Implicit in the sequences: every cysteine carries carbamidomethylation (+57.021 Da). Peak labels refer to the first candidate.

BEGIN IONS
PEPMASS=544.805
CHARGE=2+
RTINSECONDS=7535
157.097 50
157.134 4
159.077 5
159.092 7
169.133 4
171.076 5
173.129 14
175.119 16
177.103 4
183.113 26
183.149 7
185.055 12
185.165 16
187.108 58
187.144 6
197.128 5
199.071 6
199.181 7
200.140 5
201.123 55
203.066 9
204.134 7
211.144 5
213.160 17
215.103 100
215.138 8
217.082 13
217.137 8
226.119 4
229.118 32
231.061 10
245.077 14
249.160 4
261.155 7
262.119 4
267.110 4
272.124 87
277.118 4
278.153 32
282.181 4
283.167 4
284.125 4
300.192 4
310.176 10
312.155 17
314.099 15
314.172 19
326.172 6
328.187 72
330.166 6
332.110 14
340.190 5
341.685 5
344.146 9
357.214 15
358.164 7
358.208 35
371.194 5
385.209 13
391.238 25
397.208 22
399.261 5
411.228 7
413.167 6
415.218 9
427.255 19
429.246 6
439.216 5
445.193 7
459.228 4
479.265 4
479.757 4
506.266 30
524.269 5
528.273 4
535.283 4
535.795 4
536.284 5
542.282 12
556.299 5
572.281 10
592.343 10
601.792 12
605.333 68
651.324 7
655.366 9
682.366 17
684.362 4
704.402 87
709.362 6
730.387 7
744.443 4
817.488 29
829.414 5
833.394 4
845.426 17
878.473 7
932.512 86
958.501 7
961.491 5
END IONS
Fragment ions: [(157.097, "b2"), (272.124, "b3"), (278.153, "y2"), (314.172, "internal VVD"), (328.187, "internal VDL"), (357.214, "a4"), (385.209, "b4"), (391.238, "y3"), (427.255, "internal VDLV"), (459.228, "internal VDIM"), (506.266, "y4"), (535.795, "precursor-H2O 2+"), (605.333, "y5"), (704.402, "y6"), (817.488, "y7"), (932.512, "y8")]
Candidate: GVDLVVDIMK (0.99)
Monoisotopic mass: 1087.5947 Da
Backbone bonds with an ion: 7 of 9
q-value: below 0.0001
Neutral mass: 1087.595 Da

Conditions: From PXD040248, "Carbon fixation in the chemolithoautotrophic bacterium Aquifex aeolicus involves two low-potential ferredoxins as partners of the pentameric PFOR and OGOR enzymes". The biological material was derived from Aquifex aeolicus. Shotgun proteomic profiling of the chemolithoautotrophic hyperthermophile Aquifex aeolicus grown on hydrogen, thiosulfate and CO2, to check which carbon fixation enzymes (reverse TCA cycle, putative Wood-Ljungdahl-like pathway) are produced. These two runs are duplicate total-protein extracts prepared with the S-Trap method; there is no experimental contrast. Protein cleavage by trypsin. The peptide ions were fragmented by HCD; the mass spectrometer was Q Exactive.